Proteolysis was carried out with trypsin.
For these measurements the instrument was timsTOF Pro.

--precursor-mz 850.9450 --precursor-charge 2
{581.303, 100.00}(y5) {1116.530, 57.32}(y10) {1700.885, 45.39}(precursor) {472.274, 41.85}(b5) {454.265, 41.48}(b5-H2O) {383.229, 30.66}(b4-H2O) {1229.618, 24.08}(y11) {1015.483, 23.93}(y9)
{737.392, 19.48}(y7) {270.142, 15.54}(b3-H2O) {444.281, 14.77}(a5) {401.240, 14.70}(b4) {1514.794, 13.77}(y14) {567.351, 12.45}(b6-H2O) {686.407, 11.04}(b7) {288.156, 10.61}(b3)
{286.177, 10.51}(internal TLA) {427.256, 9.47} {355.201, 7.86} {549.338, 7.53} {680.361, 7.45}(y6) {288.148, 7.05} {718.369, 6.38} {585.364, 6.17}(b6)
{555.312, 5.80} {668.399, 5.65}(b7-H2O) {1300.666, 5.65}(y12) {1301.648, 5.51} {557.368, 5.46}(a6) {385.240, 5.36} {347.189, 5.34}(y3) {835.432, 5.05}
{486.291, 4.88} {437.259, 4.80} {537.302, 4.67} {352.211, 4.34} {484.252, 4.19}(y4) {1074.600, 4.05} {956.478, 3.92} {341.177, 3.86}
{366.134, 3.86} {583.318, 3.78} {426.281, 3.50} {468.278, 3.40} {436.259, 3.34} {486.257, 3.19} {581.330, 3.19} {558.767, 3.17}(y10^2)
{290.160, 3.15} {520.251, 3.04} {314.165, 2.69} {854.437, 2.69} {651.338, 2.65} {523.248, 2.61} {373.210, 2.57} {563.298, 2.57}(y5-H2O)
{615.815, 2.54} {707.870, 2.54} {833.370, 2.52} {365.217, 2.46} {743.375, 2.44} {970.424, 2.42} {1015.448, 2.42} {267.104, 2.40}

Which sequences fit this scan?
SVTLAITYDGVPHEAK
Confidence: almost certain, 99%

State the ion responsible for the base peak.
The m/z 581.303 peak is y5, meaning the last 5 residues (PHEAK), charge 1+.

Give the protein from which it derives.
Aminopeptidase N (CCNA_02281, A0A0H3C9F4), residues 133 to 148.

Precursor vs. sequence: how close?
The error is -1.6 ppm relative to the theoretical m/z of 850.9463.

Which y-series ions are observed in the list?
y3, y4, y5, y6, y7, y9, y10, y11, y12 and y14.